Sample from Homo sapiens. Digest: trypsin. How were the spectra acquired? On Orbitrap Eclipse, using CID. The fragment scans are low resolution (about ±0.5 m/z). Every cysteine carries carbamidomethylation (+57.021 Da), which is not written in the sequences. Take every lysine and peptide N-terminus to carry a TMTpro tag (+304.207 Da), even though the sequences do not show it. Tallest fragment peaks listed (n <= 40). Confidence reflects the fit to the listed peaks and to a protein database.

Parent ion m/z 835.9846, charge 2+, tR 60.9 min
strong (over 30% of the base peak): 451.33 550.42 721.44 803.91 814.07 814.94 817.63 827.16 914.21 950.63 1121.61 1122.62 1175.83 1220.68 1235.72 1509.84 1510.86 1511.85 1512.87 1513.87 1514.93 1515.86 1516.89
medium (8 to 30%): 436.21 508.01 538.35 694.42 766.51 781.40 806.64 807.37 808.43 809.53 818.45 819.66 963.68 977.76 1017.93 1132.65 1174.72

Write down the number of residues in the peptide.
9 residues in total.

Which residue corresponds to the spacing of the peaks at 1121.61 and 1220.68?
Observed difference: 99.07. Matching residue: valine (V). Residue mass: 99.07.

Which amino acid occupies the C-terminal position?
Lysine (K)

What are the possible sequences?
1) MEESLNIVK (95%)

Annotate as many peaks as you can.
- 451.33: y1
- 1220.68: b8
- 827.16: precursor-H2O 2+
- 1121.61: b7
- 550.42: y2
- 1235.72: y8
- 1122.62: b7 iso1
- 694.42: b3
- 977.76: y6
- 781.40: b4
- 436.21: b1

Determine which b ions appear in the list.
b1, b3, b4, b7 and b8.

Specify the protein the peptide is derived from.
Vacuolar fusion protein CCZ1 homolog (CCZ1, P86791), residues 213 to 221.